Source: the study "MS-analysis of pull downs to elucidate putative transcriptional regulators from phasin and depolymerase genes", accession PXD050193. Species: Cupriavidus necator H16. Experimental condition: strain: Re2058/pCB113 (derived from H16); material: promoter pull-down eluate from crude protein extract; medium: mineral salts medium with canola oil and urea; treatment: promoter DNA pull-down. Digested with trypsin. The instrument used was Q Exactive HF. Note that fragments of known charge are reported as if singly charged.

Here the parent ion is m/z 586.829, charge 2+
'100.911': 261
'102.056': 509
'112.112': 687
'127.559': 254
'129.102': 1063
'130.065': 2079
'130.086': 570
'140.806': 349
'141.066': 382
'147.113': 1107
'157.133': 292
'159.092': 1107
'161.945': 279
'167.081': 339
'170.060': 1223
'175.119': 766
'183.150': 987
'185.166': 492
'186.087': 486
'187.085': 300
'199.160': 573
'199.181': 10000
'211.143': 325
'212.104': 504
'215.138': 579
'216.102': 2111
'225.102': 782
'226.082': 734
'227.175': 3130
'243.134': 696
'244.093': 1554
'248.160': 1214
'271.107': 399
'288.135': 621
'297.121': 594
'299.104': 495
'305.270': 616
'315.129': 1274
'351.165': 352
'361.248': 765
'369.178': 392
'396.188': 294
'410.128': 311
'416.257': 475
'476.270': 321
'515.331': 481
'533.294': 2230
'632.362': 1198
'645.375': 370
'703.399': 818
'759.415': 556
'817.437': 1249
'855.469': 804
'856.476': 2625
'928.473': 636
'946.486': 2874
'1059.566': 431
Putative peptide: IIENAVGDLTK
Posterior probability: 99%
Other possibilities: none in contention
Calculated mass: 1171.6449 Da; Intensity explained: 60%; Bond coverage: 10 of 10; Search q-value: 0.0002; Protein match: Large ribosomal subunit protein uL5 (rplE, Q0K631); Protein positions: 50-60; Precursor neutral mass: 1171.643 Da; Order not fixed by the main ion series: none
Explained peaks: 147.113 is y1 | 248.160 is y2 | 361.248 is y3 | 476.270 is y4 | 533.294 is y5 | 632.362 is y6 | 703.399 is y7 | 817.437 is y8 | 946.486 is y9 | 1059.566 is y10 | 227.175 is b2 | 129.102 is y1-H2O | 130.086 is y1-NH3 | 928.473 is y9-H2O | 199.181 is a2 | 186.087 is int. NA | 215.138 is int. LT | 226.082 is int. EN-H2O | 243.134 is int. IE | 244.093 is int. EN | 297.121 is int. ENA-H2O | 315.129 is int. ENA | 102.056 is E immonium